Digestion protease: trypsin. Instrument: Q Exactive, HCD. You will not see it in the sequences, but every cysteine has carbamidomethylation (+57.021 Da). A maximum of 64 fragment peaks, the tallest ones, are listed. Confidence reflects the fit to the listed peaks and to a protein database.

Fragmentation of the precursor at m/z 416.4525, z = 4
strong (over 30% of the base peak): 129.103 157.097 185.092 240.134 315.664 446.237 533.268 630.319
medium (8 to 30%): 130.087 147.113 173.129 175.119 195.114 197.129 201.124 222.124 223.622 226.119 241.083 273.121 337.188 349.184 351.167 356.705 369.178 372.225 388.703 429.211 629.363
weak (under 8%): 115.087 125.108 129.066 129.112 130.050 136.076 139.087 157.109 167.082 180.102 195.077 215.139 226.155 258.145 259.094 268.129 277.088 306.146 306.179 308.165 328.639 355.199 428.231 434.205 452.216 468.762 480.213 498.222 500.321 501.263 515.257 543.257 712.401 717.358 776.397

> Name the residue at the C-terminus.
The residue is lysine (K).

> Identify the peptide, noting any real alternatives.
1. EKEEEELM[Oxidation]EKPQK | 99%

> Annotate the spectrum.
129.103	y1-18
185.092	b3-18^2
240.134	b2-18
372.225	y3
356.705	y6-64^2
369.178	b3-18
130.087	y1-17
388.703	y6^2
147.113	y1
629.363	y5
258.145	b2
498.222	b4-18
500.321	y4
712.401	y6-64
306.179	y5-18^2
776.397	y6
355.199	y3-17

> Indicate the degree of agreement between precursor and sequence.
A theoretical m/z of 416.4527 puts the error at -0.6 ppm.

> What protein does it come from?
Protein Red (IK, Q13123), residues 182 to 194.

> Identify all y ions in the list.
y1, y3, y4, y5 and y6.